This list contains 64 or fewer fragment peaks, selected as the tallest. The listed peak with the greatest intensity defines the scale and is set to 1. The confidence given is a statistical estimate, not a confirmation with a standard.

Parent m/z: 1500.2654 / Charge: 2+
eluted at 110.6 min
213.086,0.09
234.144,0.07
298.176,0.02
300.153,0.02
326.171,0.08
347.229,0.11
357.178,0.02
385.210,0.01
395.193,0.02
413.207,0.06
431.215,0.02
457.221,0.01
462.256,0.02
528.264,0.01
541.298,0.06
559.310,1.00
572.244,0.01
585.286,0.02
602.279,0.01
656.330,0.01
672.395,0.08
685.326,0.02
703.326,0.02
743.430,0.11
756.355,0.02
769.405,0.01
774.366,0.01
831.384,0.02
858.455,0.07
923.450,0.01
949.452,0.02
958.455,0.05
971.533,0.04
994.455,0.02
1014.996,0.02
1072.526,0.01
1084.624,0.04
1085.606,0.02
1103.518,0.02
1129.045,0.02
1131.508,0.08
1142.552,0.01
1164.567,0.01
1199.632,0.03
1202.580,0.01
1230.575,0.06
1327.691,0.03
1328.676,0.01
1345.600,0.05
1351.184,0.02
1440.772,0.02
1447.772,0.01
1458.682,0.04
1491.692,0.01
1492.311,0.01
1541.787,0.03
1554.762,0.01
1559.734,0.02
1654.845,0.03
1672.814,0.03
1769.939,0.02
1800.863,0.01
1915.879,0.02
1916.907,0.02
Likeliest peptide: AIDSSQTAGYHVDLTIQDLLDAIPDISK, 99%
Modifications: none
Monoisotopic mass: 2998.5135 Da
Cleavages seen: 22 of 27
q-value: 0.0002
Precursor neutral mass: 2998.516 Da
Residues the ladder does not order: A1-D3, S4-Q6, S27-K28
What each peak is:
y2: 234.14
y3: 347.23
y4: 462.26
y5: 559.31
y6: 672.40
y7: 743.43
y8: 858.46
y9: 971.53
y10: 1084.62
y12: 1327.69
y13: 1440.77
y16: 1769.94
b3: 300.15
b6: 602.28
b7: 703.33
b8: 774.37
b9: 831.38
b10: 994.46
b11: 1131.51
b12: 1230.58
b13: 1345.60
b14: 1458.68
b15: 1559.73
b16: 1672.81
b17: 1800.86
b18: 1915.88
b18 2+: 958.46
b19 2+: 1015.00
b21 2+: 1129.05
b22 2+: 1164.57
y5-H2O: 541.30
b8-H2O: 756.36
b18-H2O 2+: 949.45
a11: 1103.52
a12: 1202.58
int(PD): 213.09
int(IPD): 326.17
int(IQD): 357.18
int(GYHV): 457.22

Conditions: Recorded for this sample: organism: Saccharomyces cerevisiae. The enzyme used for digestion was trypsin. Tandem mass spectra were obtained by HCD.